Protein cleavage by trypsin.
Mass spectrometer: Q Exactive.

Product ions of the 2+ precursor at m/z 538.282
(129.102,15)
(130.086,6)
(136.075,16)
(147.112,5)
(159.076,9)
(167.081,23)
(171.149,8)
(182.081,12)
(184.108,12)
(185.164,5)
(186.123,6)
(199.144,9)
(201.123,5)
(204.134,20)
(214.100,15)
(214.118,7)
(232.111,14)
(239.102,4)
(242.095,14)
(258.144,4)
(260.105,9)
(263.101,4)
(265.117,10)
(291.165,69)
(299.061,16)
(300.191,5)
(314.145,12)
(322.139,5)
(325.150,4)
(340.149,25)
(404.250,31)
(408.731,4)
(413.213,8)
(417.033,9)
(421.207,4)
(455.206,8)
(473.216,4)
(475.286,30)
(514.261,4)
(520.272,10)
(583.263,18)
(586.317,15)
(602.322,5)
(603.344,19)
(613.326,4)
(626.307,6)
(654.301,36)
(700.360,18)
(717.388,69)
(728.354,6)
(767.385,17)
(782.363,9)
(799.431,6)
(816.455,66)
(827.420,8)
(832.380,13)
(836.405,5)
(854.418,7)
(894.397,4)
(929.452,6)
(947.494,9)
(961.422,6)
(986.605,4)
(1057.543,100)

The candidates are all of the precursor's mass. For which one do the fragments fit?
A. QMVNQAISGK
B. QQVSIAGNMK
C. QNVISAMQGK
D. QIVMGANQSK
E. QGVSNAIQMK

The peptide is QMVNQAISGK (A). In terms of matched b and y ions, the counts are 13 for A, 3 for B, 5 for C, 3 for D and 3 for E.

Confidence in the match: 99%
Annotated peaks:
147.11	y1
204.13	y2
291.17	y3
404.25	y4
475.29	y5
603.34	y6
717.39	y7
816.46	y8
408.73	y8++
947.49	y9
260.11	b2
473.22	b4
929.45	b9
129.10	y1-H2O
130.09	y1-NH3
186.12	y2-H2O
586.32	y6-NH3
700.36	y7-NH3
799.43	y8-NH3
242.10	b2-H2O
455.21	b4-H2O
583.26	b5-H2O
654.30	b6-H2O
767.39	b7-H2O
854.42	b8-H2O
232.11	a2
201.12	int. IS
214.12	int. VN
258.14	int. ISG
314.15	int. NQA
413.21	int. VNQA